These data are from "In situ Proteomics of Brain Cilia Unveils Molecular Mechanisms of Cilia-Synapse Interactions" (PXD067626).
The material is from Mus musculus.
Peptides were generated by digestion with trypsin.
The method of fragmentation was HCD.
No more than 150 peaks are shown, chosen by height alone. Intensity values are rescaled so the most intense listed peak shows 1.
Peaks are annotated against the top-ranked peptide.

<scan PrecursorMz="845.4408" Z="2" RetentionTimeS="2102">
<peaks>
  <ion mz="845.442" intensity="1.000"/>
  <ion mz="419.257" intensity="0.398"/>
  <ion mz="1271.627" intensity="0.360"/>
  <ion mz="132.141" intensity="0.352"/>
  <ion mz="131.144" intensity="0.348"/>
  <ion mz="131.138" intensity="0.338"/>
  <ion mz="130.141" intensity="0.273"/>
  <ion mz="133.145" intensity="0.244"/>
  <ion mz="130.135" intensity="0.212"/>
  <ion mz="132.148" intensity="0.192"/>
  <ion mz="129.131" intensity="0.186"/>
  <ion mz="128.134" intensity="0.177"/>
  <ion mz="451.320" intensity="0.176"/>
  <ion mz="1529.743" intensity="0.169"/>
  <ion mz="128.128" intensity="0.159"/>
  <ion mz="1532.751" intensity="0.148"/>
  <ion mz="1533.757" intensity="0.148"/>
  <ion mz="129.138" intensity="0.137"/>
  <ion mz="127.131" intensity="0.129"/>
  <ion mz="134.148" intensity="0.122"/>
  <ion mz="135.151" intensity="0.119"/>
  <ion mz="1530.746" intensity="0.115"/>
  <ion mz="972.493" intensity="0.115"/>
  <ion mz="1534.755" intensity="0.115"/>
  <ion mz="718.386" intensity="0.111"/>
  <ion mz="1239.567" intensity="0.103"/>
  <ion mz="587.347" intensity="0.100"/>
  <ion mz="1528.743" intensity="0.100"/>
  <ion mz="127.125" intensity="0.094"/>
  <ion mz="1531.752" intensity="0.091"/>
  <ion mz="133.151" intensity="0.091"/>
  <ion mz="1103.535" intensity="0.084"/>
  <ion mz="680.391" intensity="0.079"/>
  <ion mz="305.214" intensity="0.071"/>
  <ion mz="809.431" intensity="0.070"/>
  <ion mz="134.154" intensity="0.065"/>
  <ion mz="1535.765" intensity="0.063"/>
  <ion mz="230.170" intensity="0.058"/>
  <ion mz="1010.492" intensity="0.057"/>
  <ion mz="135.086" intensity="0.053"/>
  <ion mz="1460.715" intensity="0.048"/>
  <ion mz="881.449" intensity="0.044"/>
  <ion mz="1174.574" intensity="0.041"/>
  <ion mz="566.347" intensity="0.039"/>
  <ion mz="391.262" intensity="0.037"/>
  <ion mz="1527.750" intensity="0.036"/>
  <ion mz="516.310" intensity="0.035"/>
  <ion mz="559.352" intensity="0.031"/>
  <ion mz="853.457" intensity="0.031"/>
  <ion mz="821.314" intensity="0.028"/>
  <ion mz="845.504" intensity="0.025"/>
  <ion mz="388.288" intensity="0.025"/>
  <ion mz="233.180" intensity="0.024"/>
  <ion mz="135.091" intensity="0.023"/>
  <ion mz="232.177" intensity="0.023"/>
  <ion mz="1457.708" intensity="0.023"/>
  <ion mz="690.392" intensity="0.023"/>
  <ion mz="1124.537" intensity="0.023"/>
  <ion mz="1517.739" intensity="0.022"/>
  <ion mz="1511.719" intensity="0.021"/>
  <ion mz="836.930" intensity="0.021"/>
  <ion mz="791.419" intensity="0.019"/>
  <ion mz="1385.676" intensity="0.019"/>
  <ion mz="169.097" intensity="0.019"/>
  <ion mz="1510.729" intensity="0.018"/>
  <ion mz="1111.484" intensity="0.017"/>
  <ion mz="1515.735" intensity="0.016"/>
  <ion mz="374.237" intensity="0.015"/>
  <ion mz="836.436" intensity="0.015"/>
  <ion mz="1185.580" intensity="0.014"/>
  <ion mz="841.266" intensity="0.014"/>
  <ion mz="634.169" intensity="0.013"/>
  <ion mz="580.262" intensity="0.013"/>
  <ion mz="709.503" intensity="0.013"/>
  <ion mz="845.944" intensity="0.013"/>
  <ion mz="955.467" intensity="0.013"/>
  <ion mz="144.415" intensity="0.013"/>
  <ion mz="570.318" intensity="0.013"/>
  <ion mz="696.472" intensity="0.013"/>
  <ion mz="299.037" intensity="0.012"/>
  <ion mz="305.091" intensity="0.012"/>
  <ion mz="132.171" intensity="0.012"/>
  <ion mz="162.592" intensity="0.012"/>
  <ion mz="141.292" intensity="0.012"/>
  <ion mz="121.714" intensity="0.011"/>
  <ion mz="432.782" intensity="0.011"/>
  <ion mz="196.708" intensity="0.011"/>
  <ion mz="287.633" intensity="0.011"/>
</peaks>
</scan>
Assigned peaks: 451.320 is y1, 566.347 is y2, 680.391 is y3, 809.431 is y4, 972.493 is y5, 1103.535 is y6, 1174.574 is y7, 1271.627 is y8, 419.257 is b1, 516.310 is b2, 587.347 is b3, 718.386 is b4, 881.449 is b5, 1010.492 is b6, 1124.537 is b7, 1239.567 is b8, 791.419 is y4-H2O, 955.467 is y5-NH3, 570.318 is b3-NH3, 391.262 is a1, 559.352 is a3, 690.392 is a4, 853.457 is a5, 836.436 is prec-H2O²⁺, 836.930 is prec-NH3²⁺, 845.442 is prec²⁺, 169.097 is int(PA), 305.214 is whole tag, 127.125 is reporter ion, 127.131 is reporter ion, 128.128 is reporter ion, 128.134 is reporter ion, 129.131 is reporter ion, 129.138 is reporter ion, 130.135 is reporter ion, 130.141 is reporter ion, 131.138 is reporter ion, 131.144 is reporter ion, 132.141 is reporter ion, 132.148 is reporter ion, 133.145 is reporter ion, 133.151 is reporter ion, 134.148 is reporter ion, 134.154 is reporter ion, 135.151 is reporter ion, 845.944 is prec²⁺ M+1
Shortlist:
  (tmtpro)-NPAMYENDK(tmtpro) [99%]
Modified residues: a TMTpro tag on the N-terminus and a TMTpro tag on K9; Molecular formula: C61[13C]14H118N14[15N]4O23S; Error: -1.1 ppm; Cleavages seen: 8 of 8; Protein match: Cytochrome b-c1 complex subunit 8 (Uqcrq, Q9CQ69); Protein positions: 74-82; Species: Mus musculus; Measured neutral mass: 1688.867 Da